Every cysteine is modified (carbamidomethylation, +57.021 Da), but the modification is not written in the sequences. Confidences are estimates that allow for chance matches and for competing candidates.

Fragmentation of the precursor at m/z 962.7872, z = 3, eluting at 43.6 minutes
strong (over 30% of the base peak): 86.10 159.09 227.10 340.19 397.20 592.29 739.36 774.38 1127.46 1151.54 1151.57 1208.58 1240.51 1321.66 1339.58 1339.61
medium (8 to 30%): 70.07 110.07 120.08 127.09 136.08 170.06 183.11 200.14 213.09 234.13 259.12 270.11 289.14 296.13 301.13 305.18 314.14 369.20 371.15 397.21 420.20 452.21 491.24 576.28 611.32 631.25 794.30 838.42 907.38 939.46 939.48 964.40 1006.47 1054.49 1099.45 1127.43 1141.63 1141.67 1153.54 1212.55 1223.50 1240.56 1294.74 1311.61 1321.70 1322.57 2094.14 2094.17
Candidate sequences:
- WFDTNYHYLVPELGPDTVFTADSAK	99%
Formula: C135H188N30O41 | Calculated mass: 2885.3548 Da | Error: -5.2 ppm | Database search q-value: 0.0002 | Neutral mass: 2885.340 Da
Marked peaks: 305.18 [y(3)] | 420.20 [y(4)] | 491.24 [y(5)] | 592.29 [y(6)] | 739.36 [y(7)] | 838.42 [y(8)] | 939.48 [y(9)] | 1054.49 [y(10)] | 1151.57 [y(11)] | 576.28 [y(11)++] | 1208.58 [y(12)] | 1321.66 [y(13)] | 774.38 [y(15)++] | 964.40 [b(7)] | 1127.46 [b(8)] | 1240.56 [b(9)] | 1339.61 [b(10)] | 200.14 [y(2)-H2O] | 1223.50 [b(9)-NH3] | 1322.57 [b(10)-NH3] | 1212.55 [a(9)] | 213.09 [internal-PD] | 227.10 [internal-PE] | 270.11 [internal-GPD] | 314.14 [internal-PDT] | 340.19 [internal-PEL] | 371.15 [internal-GPDT] | 70.07 [immonium P] | 86.10 [immonium L/I] | 110.07 [immonium H] | 120.08 [immonium F] | 136.08 [immonium Y] | 159.09 [immonium W]

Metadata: Sample organism: Streptomyces globisporus. For digestion, trypsin was used. Instrument for these spectra: TripleTOF 5600.